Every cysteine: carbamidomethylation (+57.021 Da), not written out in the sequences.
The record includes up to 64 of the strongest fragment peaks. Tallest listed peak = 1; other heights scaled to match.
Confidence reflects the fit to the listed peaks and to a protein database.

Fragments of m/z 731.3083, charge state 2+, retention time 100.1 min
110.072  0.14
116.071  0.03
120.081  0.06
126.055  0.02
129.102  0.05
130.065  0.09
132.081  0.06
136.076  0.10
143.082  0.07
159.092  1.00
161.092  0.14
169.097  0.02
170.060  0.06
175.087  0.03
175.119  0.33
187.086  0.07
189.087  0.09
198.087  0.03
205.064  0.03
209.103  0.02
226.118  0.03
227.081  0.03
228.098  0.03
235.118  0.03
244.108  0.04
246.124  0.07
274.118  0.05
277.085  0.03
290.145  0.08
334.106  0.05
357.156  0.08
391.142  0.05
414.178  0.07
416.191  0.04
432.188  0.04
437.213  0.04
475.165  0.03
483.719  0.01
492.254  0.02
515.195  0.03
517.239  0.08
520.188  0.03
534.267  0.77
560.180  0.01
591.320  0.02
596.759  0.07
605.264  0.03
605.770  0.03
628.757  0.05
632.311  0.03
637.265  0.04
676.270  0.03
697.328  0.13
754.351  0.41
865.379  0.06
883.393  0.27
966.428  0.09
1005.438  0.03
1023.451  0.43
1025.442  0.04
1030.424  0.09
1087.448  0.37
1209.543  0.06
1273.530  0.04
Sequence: TSWGM(ox)EGYPFDR
Match confidence: 0.99
Chemical formula: C65H88N16O21S; Explained intensity: 80%; Bond coverage: 10 of 11; Neutral mass: 1460.602 Da; Residues the ladder does not order: T1-S2
Annotated peaks: 175.119 is y1, 290.145 is y2, 437.213 is y3, 534.267 is y4, 697.328 is y5, 754.351 is y6, 883.393 is y7, 1030.424 is y8, 1087.448 is y9, 1273.530 is y10, 637.265 is y10^2, 189.087 is b2, 432.188 is b4, 517.239 is y4-NH3, 865.379 is y7-H2O, 966.428 is y8-CH4SO, 1023.451 is y9-CH4SO, 628.757 is y10-NH3^2, 357.156 is b3-H2O, 414.178 is b4-H2O, 161.092 is a2, 205.064 is int. GM(ox), 244.108 is int. WG, 246.124 is int. SW-CO, 274.118 is int. SW, 277.085 is int. M(ox)E, 334.106 is int. GM(ox)E, 391.142 is int. WGM(ox), 520.188 is int. WGM(ox)E, 120.081 is Imm-F, 136.076 is Imm-Y, 159.092 is Imm-W

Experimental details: Taxonomy: Aedes aegypti aegypti. Experimental condition: material: eggshell from mature ovarian follicles; extract: 6 M guanidine hydrochloride extraction, gel band; time: 4 days after blood meal. Enzymatic digestion was performed using trypsin. Acquisition was done on Q Exactive Plus.